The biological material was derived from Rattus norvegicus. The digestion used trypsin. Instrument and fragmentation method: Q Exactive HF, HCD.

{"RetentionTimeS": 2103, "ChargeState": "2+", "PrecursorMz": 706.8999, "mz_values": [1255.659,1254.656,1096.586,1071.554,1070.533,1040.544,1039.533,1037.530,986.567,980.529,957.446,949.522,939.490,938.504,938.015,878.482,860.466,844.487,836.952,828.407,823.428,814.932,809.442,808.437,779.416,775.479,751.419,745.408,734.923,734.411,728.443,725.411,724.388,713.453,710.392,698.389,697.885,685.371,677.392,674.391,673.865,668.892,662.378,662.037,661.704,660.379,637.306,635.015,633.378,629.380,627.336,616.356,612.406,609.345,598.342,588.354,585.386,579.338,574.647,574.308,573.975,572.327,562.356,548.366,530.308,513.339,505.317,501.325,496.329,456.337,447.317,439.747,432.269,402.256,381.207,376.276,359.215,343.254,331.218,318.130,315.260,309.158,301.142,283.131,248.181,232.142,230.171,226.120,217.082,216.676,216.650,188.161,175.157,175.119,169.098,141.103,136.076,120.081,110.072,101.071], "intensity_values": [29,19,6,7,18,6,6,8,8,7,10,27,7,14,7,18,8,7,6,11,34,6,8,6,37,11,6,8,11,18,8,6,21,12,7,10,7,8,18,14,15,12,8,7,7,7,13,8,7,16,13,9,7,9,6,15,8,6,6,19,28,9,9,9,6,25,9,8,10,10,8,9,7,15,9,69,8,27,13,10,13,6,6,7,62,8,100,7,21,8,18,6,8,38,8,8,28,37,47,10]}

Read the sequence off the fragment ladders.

Converting the precursor at m/z 706.8999 (2+) to neutral mass gives 1411.785 Da.

The y ladder begins at 19.018 (water plus a proton) and is read from the C-terminus:
y1 376.276: +357.258 = K(+229.16)
y2 505.317: +129.041 = E
y4 828.407: +323.090 = tentatively C(+57.02) + Y, order unknown
y5 957.446: +129.039 = E
y6 1070.533: +113.087 = L/I
Delta (MH+ - last y): 342.26 = L/I with the terminal +229.16

For the b series, read from the N-terminus and start from a proton (1.007):
b1 343.254: +342.247 = L/I with the terminal +229.16
b2 456.337: +113.083 = L/I
b3 585.386: +129.049 = E
b4 745.408: +160.022 = C(+57.02)
b6 1037.530: +292.122 = tentatively E + Y, order unknown
Gap between the last b ion and the whole peptide (MH+, less water): 357.25 = K(+229.16)

Joining the ladders at b 745.408 and y 505.317: 163.07 = Y

Calculated mass 1411.779 Da; matched peptide (tmt)-IIEC(cam)YEK(tmt). Note that the steps do not separate L from I.

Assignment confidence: 0.98
Labelled peaks: 136.08 (Y immonium); 230.17 (tag ion); 315.26 (a1); 343.25 (b1); 376.28 (y1); 456.34 (b2); 505.32 (y2); 585.39 (b3); 697.89 (parent-H2O²⁺); 698.39 (parent-NH3²⁺); 745.41 (b4); 828.41 (y4); 957.45 (y5); 1037.53 (b6); 1070.53 (y6)